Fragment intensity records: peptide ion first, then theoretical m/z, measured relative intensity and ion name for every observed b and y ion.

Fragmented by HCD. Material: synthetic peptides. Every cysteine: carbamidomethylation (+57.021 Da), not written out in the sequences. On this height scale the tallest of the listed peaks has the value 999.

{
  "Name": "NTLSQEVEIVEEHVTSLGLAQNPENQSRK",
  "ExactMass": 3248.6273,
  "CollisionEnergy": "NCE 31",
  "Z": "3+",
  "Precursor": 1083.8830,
  "mass_to_charge": [147.113, 216.098, 329.182, 416.214, 673.315, 858.443, 939.993, 972.486, 1004.514, 1100.544, 1118.569, 1171.581, 1175.111, 1239.633, 1284.666, 1289.167, 1341.687, 1353.688, 1417.718, 1461.234, 1517.776, 1541.803, 1642.851],
  "height": [115, 956, 482, 178, 125, 587, 150, 513, 232, 420, 854, 181, 396, 710, 241, 584, 480, 420, 409, 999, 242, 149, 253],
  "assignment": ["y1", "b2", "b3", "b4", "b6", "y7", "y17++", "y8", "y18++", "y9", "y20++", "y10", "y21++", "y22++", "y11", "y23++", "y12", "y24++", "y25++", "y26++", "y27++", "y14", "y15"]
}

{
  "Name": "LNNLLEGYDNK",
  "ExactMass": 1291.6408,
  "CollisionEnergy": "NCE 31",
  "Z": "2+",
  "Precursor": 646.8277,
  "mass_to_charge": [147.113, 228.134, 261.156, 342.177, 455.261, 539.246, 596.267, 725.310, 838.394, 951.478, 1065.521, 1179.564],
  "height": [478, 718, 322, 697, 171, 77, 495, 507, 999, 308, 433, 124],
  "assignment": ["y1", "b2", "y2", "b3", "b4", "y4", "y5", "y6", "y7", "y8", "y9", "y10"]
}

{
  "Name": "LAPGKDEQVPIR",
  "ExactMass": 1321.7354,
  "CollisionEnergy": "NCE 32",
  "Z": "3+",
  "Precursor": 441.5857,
  "mass_to_charge": [175.119, 185.128, 193.132, 242.666, 288.203, 356.187, 385.256, 467.298, 484.324, 492.777, 521.288, 569.814, 605.333, 612.383, 711.367, 741.425, 839.426, 856.452, 984.547, 1041.569],
  "height": [154, 215, 125, 4, 39, 10, 999, 7, 141, 130, 194, 549, 48, 98, 1, 129, 19, 244, 29, 102],
  "assignment": ["y1", "b2", "y3++", "y4++", "y2", "b7++", "y3", "b5", "y4", "y8++", "y9++", "y10++", "y11++", "y5", "b7", "y6", "b8", "y7", "y8", "y9"]
}

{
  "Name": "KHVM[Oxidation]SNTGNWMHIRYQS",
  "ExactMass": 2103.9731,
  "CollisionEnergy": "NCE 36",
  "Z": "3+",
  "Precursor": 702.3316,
  "mass_to_charge": [106.050, 266.161, 365.230, 402.212, 436.208, 467.732, 493.230, 553.273, 560.771, 586.269, 646.304, 666.357, 713.340, 753.849, 797.365, 803.416, 871.409, 920.417, 934.456, 936.443, 985.452, 1120.536],
  "height": [118, 221, 203, 379, 49, 47, 109, 473, 83, 53, 61, 530, 73, 52, 78, 999, 108, 70, 407, 57, 195, 126],
  "assignment": ["y1", "b2", "b3", "y6++", "b8++", "y7++", "b9++", "y4", "y8++", "b10++", "y10++", "y5", "b6", "y12++", "y13++", "y6", "b8", "y15++", "y7", "b15++", "b9", "y8"]
}